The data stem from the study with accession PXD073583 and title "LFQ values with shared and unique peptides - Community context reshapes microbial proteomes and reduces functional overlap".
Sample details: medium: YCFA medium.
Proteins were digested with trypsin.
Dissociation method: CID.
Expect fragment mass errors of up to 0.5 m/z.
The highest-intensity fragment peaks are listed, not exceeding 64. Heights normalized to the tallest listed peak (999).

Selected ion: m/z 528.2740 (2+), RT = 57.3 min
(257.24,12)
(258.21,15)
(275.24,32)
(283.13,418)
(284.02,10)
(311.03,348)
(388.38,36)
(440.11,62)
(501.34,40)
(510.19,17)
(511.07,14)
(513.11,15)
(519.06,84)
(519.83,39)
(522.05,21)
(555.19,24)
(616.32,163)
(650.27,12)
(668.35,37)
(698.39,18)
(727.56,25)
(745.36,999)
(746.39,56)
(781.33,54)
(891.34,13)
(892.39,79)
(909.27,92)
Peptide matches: {"YFEDLIQK": "99%"}
Mods: none; Precursor mass error: -0.1 ppm; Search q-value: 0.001; Taxon: Butyrivibrio fibrisolvens; Residues the ladder does not order: Y1-F2
Interpreted peaks: y6 at 745.36 | a2 at 283.13 | b2 at 311.03 | y5 at 616.32 | b7 at 909.27 | p-H2O²⁺ at 519.06 | b3 at 440.11 | y6 13C at 746.39 | b6 at 781.33 | y4 at 501.34 | b5 at 668.35 | y3 at 388.38 | y2 at 275.24 | b4 at 555.19 | b7-H2O at 891.34 | b5-H2O at 650.27